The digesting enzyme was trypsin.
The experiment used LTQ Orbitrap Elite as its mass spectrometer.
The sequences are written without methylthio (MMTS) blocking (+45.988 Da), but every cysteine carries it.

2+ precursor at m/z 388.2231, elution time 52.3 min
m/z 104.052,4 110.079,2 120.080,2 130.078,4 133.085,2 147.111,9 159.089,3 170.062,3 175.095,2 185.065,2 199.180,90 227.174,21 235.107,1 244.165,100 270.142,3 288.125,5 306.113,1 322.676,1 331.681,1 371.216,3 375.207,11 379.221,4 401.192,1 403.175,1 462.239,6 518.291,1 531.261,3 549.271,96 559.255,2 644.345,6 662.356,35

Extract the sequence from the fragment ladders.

With m/z 388.2231 and charge 2+, the precursor has a neutral mass of 774.432 Da.

The y ions, taken from the C-terminus, build up from water plus a proton (19.018):
y1 147.111: +128.093 = K
y2 244.165: +97.054 = P
y3 375.207: +131.042 = M
y4 462.239: +87.032 = S
y5 549.271: +87.032 = S
y6 662.356: +113.085 = L/I
What remains between the final y ion and the whole peptide (MH+)? 113.08 = L/I

Result: LLSSMPK, 774.431 Da (calculated). The mass differences alone cannot distinguish L from I.

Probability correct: 0.99
Interpreted peaks: y1 147.111; y2 244.165; y3 375.207; y4 462.239; y5 549.271; y6 662.356; y6 2+ 331.681; b2 227.174; y5-H2O 531.261; y6-H2O 644.345; y6-H2O 2+ 322.676; a2 199.180; parent-H2O 2+ 379.221; SSM internal 306.113; imm. M 104.052